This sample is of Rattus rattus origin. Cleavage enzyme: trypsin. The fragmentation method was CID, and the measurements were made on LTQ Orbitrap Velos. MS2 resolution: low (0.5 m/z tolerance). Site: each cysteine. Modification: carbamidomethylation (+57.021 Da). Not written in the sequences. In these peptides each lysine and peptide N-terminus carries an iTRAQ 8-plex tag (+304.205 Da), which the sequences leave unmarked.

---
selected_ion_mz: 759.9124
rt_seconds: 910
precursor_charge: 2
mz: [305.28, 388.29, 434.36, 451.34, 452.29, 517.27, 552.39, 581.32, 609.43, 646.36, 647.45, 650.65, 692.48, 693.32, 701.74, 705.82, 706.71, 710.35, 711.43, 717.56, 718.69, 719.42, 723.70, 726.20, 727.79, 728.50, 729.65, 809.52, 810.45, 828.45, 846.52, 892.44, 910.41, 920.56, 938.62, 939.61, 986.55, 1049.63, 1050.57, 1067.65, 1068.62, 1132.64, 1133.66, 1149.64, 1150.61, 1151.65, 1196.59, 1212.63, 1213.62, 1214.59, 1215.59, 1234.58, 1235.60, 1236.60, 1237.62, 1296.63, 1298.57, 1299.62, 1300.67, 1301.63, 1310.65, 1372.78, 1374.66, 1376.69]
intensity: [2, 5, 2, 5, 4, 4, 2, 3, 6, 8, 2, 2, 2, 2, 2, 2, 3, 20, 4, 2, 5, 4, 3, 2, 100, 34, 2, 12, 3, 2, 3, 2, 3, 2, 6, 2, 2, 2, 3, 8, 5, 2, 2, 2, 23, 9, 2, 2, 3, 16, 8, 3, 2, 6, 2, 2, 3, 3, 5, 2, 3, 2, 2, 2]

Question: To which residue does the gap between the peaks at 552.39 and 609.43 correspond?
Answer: Observed 57.04, residue mass 57.02, matched to glycine (G).

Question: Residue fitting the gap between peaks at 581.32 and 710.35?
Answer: Here the gap is 129.03, a match for glutamate (E) with its residue mass of 129.04.

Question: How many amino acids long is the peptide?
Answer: Its length is 8 residues.

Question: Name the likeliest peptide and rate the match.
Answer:
- M(ox)EEVTGTK | high

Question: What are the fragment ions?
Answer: 451.34: y1 | 452.29: b1 | 552.39: y2 | 581.32: b2 | 609.43: y3 | 710.35: b3 | 711.43: b3 M+1 | 809.52: y5 | 810.45: y5 M+1 | 892.44: b5-H2O | 910.41: b5 | 920.56: y6-H2O | 938.62: y6 | 939.61: y6 M+1 | 1049.63: y7-H2O | 1067.65: y7

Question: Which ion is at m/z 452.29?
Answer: m/z 452.29 is due to b1, that is, the first residue (M), charge 1+.

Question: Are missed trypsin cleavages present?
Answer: The peptide contains none.

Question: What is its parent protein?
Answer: Insulin-like growth factor 1 receptor (Igf1r, P24062, Rattus norvegicus), residues 463 to 470.

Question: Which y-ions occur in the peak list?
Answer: y1, y2, y3, y5, y6 and y7.